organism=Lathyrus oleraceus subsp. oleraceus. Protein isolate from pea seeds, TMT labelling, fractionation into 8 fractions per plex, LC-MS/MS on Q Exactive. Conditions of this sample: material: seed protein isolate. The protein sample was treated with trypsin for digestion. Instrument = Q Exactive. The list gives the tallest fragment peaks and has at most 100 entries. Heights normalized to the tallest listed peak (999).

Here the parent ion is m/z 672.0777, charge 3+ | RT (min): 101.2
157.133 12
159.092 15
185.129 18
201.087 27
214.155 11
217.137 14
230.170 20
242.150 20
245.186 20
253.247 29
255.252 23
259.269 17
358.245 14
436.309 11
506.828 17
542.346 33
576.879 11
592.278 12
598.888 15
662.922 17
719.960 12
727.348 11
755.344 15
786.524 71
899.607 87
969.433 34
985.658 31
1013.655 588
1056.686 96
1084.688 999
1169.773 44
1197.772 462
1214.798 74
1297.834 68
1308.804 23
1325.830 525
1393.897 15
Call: (tmt)-K(tmt)GAALNAIQIAEMLL, 99%
Explained intensity: 90%; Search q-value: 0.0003; From protein: aspartate-semialdehyde dehydrogenase (KIW84_070154, A0A9D4VFF3); Observed mass: 2013.211 Da
Peak identities: 1084.69 (b(7)); 1013.66 (b(6)); 1325.83 (b(9)); 1197.77 (b(8)); 1056.69 (a(7)); 899.61 (b(5)); 786.52 (b(4)); 1297.83 (a(9)); 1169.77 (a(8)); 985.66 (a(6)); 201.09 (int. AE); 1308.80 (b(9)-NH3); 242.15 (int. IQ); 230.17 (intact tag); 245.19 (y(2)); 185.13 (int. AL); 358.25 (b(3) 2+); 719.96 (b(10) 2+); 157.13 (int. AL-CO); 214.16 (int. IQ-CO)